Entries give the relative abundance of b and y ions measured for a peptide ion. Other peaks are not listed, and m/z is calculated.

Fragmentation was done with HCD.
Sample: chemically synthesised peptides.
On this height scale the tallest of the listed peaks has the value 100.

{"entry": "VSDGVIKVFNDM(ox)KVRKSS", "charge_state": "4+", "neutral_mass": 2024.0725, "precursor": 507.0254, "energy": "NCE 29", "msms": {"106.050": [5, "y_1"], "187.108": [8, "b_2"], "193.082": [1, "y_2"], "352.724": [1, "y_6^2"], "359.156": [4, "b_4"], "426.242": [8, "y_7^2"], "458.225": [1, "b_5"], "477.278": [2, "y_4"], "483.755": [1, "y_8^2"], "485.598": [1, "y_12^3"], "523.292": [4, "y_13^3"], "540.777": [2, "y_9^2"], "556.315": [1, "y_14^3"], "575.322": [15, "y_15^3"], "576.346": [3, "y_5"], "613.665": [34, "y_16^3"], "642.675": [100, "y_17^3"], "663.845": [7, "y_11^2"], "699.404": [1, "b_7"], "704.441": [2, "y_6"], "727.893": [9, "y_12^2"], "784.435": [10, "y_13^2"], "862.480": [3, "y_15^2"], "960.522": [1, "b_17^2"]}}

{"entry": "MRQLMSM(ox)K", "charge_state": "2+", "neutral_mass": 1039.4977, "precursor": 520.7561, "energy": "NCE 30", "msms": {"147.113": [100, "y_1"], "288.149": [12, "b_2"], "294.148": [14, "y_2"], "374.186": [9, "b_6^2"], "381.180": [15, "y_3"], "416.207": [11, "b_3"], "455.236": [10, "y_7^2"], "529.292": [31, "b_4"], "660.332": [63, "b_5"], "747.364": [44, "b_6"], "894.399": [59, "b_7"]}}

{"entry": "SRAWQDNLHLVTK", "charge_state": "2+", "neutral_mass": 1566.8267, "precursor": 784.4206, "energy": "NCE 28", "msms": {"147.113": [18, "y_1"], "248.160": [20, "y_2"], "347.229": [27, "y_3"], "460.313": [14, "y_4"], "554.768": [84, "b_9^2"], "611.310": [100, "b_10^2"], "660.844": [60, "b_11^2"], "711.368": [28, "b_12^2"], "744.342": [24, "b_6"], "824.499": [10, "y_7"], "971.469": [21, "b_8"], "1108.528": [13, "b_9"], "1221.612": [20, "b_10"]}}

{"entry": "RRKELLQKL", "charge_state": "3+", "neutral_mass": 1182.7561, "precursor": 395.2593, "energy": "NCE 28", "msms": {"132.102": [17, "y_1"], "157.108": [1, "b_2^2"], "221.156": [2, "b_3^2"], "260.197": [8, "y_2"], "285.677": [6, "b_4^2"], "313.210": [1, "b_2"], "342.219": [12, "b_5^2"], "388.255": [1, "y_3"], "398.761": [43, "b_6^2"], "441.304": [2, "b_3"], "462.791": [100, "b_7^2"], "501.340": [1, "y_4"], "526.838": [70, "b_8^2"], "570.347": [1, "b_4"], "614.424": [1, "y_5"], "683.431": [1, "b_5"], "796.515": [2, "b_6"], "924.574": [1, "b_7"]}}

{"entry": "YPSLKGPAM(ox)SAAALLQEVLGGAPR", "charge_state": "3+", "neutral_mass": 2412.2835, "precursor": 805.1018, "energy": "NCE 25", "msms": {"175.119": [3, "y_1"], "261.123": [3, "b_2"], "272.172": [65, "y_2"], "343.209": [18, "y_3"], "348.155": [1, "b_3"], "400.230": [31, "y_4"], "457.252": [100, "y_5"], "461.239": [3, "b_4"], "463.756": [7, "y_9^2"], "481.244": [2, "b_9^2"], "520.298": [9, "y_10^2"], "524.760": [2, "b_10^2"], "560.279": [11, "b_11^2"], "570.336": [52, "y_6"], "576.840": [3, "y_11^2"], "589.334": [6, "b_5"], "595.797": [22, "b_12^2"], "612.359": [2, "y_12^2"], "631.316": [58, "b_13^2"], "646.356": [2, "b_6"], "669.404": [38, "y_7"], "687.858": [62, "b_14^2"], "744.400": [32, "b_15^2"], "798.447": [48, "y_8"], "800.430": [5, "y_16^2"], "808.429": [22, "b_16^2"], "814.446": [2, "b_8"], "872.951": [32, "b_17^2"], "922.485": [32, "b_18^2"], "926.505": [75, "y_9"], "961.481": [4, "b_9"], "979.027": [21, "b_19^2"], "1007.538": [7, "b_20^2"], "1036.048": [6, "b_21^2"], "1039.589": [45, "y_10"], "1071.567": [13, "b_22^2"], "1077.091": [3, "y_22^2"], "1119.550": [3, "b_11"], "1152.674": [13, "y_11"], "1190.587": [4, "b_12"], "1223.711": [7, "y_12"], "1261.625": [8, "b_13"], "1294.748": [6, "y_13"], "1374.709": [6, "b_14"], "1487.793": [4, "b_15"]}}

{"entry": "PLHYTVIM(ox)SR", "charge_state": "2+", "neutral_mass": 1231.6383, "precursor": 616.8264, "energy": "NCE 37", "msms": {"175.119": [51, "y_1"], "211.144": [7, "b_2"], "262.151": [14, "y_2"], "348.203": [59, "b_3"], "409.186": [5, "y_3"], "511.266": [7, "b_4"], "511.758": [57, "y_8^2"], "522.270": [17, "y_4"], "621.339": [20, "y_5"], "722.387": [96, "y_6"], "885.450": [100, "y_7"], "1022.509": [15, "y_8"]}}

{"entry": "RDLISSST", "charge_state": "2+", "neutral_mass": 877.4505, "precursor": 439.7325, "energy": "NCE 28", "msms": {"120.066": [96, "y_1"], "207.098": [40, "y_2"], "249.655": [6, "b_4^2"], "272.135": [15, "b_2"], "293.171": [6, "b_5^2"], "294.130": [2, "y_3"], "381.162": [1, "y_4"], "385.219": [71, "b_3"], "498.303": [96, "b_4"], "585.336": [76, "b_5"], "607.330": [1, "y_6"], "672.367": [100, "b_6"], "759.400": [42, "b_7"]}}

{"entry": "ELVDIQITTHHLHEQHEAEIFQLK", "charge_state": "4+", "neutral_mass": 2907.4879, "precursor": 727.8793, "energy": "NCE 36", "msms": {"147.113": [75, "y_1"], "243.134": [100, "b_2"], "260.197": [58, "y_2"], "388.255": [16, "y_3"], "457.229": [9, "b_4"], "535.324": [47, "y_4"], "632.655": [15, "y_15^3"], "648.408": [12, "y_5"], "754.878": [30, "y_12^2"], "811.420": [15, "y_13^2"], "848.488": [52, "y_7"], "856.438": [29, "y_21^3"], "879.950": [46, "y_14^2"], "977.530": [45, "y_8"], "999.003": [12, "y_16^2"], "1049.527": [46, "y_17^2"], "1106.069": [46, "y_18^2"], "1114.589": [27, "y_9"], "1371.690": [10, "y_11"], "1508.749": [26, "y_12"]}}

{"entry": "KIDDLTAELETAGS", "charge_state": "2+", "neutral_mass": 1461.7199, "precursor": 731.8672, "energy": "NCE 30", "msms": {"106.050": [10, "y_1"], "163.071": [22, "y_2"], "234.108": [12, "y_3"], "335.156": [20, "y_4"], "357.213": [5, "b_3"], "443.729": [19, "b_8^2"], "464.199": [5, "y_5"], "472.240": [8, "b_4"], "500.271": [12, "b_9^2"], "564.793": [14, "b_10^2"], "577.283": [6, "y_6"], "585.324": [22, "b_5"], "615.317": [23, "b_11^2"], "679.346": [8, "b_13^2"], "686.372": [19, "b_6"], "757.409": [32, "b_7"], "886.452": [100, "b_8"], "999.536": [56, "b_9"], "1128.578": [48, "b_10"], "1229.626": [16, "b_11"], "1300.663": [6, "b_12"]}}

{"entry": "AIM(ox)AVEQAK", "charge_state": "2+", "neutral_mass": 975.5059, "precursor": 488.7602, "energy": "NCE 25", "msms": {"147.113": [4, "y_1"], "185.128": [36, "b_2"], "218.150": [4, "y_2"], "287.663": [1, "y_5^2"], "332.164": [33, "b_3"], "346.208": [5, "y_3"], "396.700": [91, "y_7^2"], "403.201": [12, "b_4"], "453.242": [20, "y_8^2"], "475.251": [23, "y_4"], "502.269": [5, "b_5"], "574.320": [24, "y_5"], "631.312": [2, "b_6"], "645.357": [72, "y_6"], "759.371": [1, "b_7"], "792.392": [100, "y_7"], "830.408": [2, "b_8"], "905.476": [1, "y_8"]}}